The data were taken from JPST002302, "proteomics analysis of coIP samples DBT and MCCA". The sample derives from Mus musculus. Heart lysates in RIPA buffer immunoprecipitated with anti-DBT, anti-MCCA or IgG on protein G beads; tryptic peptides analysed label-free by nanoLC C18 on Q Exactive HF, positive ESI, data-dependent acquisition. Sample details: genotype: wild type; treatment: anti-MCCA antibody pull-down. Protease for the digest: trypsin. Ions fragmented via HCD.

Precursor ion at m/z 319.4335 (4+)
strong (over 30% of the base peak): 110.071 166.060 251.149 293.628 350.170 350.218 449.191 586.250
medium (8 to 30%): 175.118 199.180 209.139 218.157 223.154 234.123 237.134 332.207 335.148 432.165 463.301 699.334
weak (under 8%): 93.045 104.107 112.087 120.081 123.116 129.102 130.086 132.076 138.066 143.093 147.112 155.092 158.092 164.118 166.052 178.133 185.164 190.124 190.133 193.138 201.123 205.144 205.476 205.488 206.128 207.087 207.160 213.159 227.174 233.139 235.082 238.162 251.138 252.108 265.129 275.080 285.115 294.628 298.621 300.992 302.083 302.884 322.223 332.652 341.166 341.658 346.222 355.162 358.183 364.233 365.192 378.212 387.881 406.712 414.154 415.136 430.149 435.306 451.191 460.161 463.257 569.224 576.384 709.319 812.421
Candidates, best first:
- IHVLILHNC(+57.02)R, 99%
Mods: carbamidomethylation on C9
Formula: C56H95N19O13S
Precursor mass error: -2.2 ppm
Share of listed intensity explained: 80%
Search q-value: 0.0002
From protein: Titin (Ttn, A2ASS6)
Protein positions: 13949-13958
Protein's organism: Mus musculus
Neutral mass: 1273.705 Da
Order not fixed by the main ion series: none
Interpreted peaks: 175.118: y1, 335.148: y2, 449.191: y3, 586.250: y4, 293.628: y4²⁺, 699.334: y5, 350.170: y5²⁺, 812.421: y6, 406.712: y6²⁺, 463.257: y7²⁺, 387.881: y9³⁺, 251.149: b2, 350.218: b3, 463.301: b4, 576.384: b5, 158.092: y1-NH3, 432.165: y3-NH3, 569.224: y4-NH3, 285.115: y4-NH3²⁺, 341.658: y5-NH3²⁺, 233.139: b2-H2O, 332.207: b3-H2O, 223.154: a2, 322.223: a3, 435.306: a4, 185.164: int(VL-CO), 199.180: int(LI-CO), 209.139: int(HV-CO), 213.159: int(VL), 227.174: int(LI), 237.134: int(HV), 252.108: int(HN), 275.080: int(NC(+57.02)), 364.233: int(ILH), 365.192: int(LHN), 110.071: H immonium, 112.087: R-NH3 immonium